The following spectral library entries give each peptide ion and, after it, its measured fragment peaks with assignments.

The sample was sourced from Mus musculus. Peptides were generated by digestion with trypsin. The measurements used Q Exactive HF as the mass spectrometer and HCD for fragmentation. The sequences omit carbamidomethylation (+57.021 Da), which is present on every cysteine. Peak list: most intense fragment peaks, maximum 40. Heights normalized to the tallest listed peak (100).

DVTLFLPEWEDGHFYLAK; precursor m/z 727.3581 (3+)
120.0806 (45) immonium F
127.0863 (8)
129.1018 (16) y1-H2O
130.0860 (8) y1-NH3
136.0752 (5) immonium Y
142.0859 (7)
147.1123 (15) y1
159.0907 (11) immonium W
169.0963 (5)
187.1070 (100) a2
187.1432 (39) TL-CO internal
199.1071 (20) PE-CO internal
201.1223 (7) y2-NH3
215.1021 (34) b2
215.1380 (35) TL internal
216.1020 (5)
218.1494 (14) y2
227.1013 (28) PE internal
233.1638 (23) LF-CO internal
245.1275 (7)
261.1588 (14) LF internal
298.1392 (41) b3-H2O
316.1495 (24) b3
331.2324 (8) y3
362.2051 (19) TLF internal
411.2206 (9) b4-H2O
413.1789 (8) PEW internal
494.2945 (7) y4
524.2510 (10)
641.3610 (5) y5
657.2505 (5) PEWED internal
746.3456 (21) y12 2+
835.4431 (11) y7
851.3273 (7)
950.4626 (9) y8
998.3937 (6)
1079.5101 (10) y9
1161.4570 (7)
1265.5907 (11) y10
1491.6876 (14) y12
P(correct): 0.99

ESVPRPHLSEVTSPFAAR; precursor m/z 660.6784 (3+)
120.0806 (22) immonium F
129.1021 (62)
130.0861 (38)
136.0755 (100)
147.1124 (57)
155.1176 (32)
171.0761 (18)
175.1186 (42) y1
189.0866 (24) a2
199.0709 (50) b2-H2O
199.1800 (55)
217.0811 (45) b2
227.1751 (40)
254.1618 (18) PR internal
281.1592 (19) y5 2+
298.1398 (18) b3-H2O
310.1754 (80)
379.2086 (28)
393.2056 (21) b7-H2O 2+
493.2636 (21) b9-H2O 2+
557.7844 (27) b10-H2O 2+
561.3135 (62) y5
566.7927 (24) b10 2+
648.3453 (47) y6
651.8307 (26)
677.3229 (66)
717.3464 (17)
734.3708 (28)
749.3919 (90) y7
785.4048 (20) b7-H2O
791.3621 (20)
803.4174 (39) b7
832.9450 (87) y15 2+
848.4617 (32) y8
880.4054 (21)
897.4291 (31)
898.4466 (19)
977.5010 (21) y9
1064.5356 (45) y10
1094.4924 (32)
P(correct): 0.99

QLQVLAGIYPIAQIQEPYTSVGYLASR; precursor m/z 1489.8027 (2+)
175.1182 (9) y1
242.1490 (29) b2
262.1511 (10) y2
333.1858 (11) y3
341.2180 (25) LQV internal
352.1969 (10) b3-H2O
353.1799 (38) b3-NH3
370.2076 (44) b3
424.2515 (9)
446.2702 (9) y4
451.2642 (12) b4-H2O
452.2486 (37) b4-NH3
454.2986 (9) LQVL internal
469.2753 (28) b4
565.3337 (26) b5-NH3
582.3599 (15) b5
636.3704 (14) b6-NH3
653.3950 (12) b6
666.3517 (21) y6
693.3939 (22) b7-NH3
710.4181 (25) b7
806.4746 (9) b8-NH3
823.5008 (16) b8
852.4558 (9) y8
1213.6179 (55) y11
1342.6615 (11) y12
1343.6603 (11) y12 isotope
1470.7085 (15) y13
1471.7161 (15) y13 isotope
1583.7946 (10) y14
1584.8245 (12)
1712.8573 (12)
1782.9031 (14) y16
1783.9011 (18) y16 isotope
1993.0144 (49) y18
1994.0160 (100) y18 isotope
2156.0818 (21) y19
2157.0815 (53) y19 isotope
2327.1794 (23)
2398.2144 (17)
P(correct): 0.99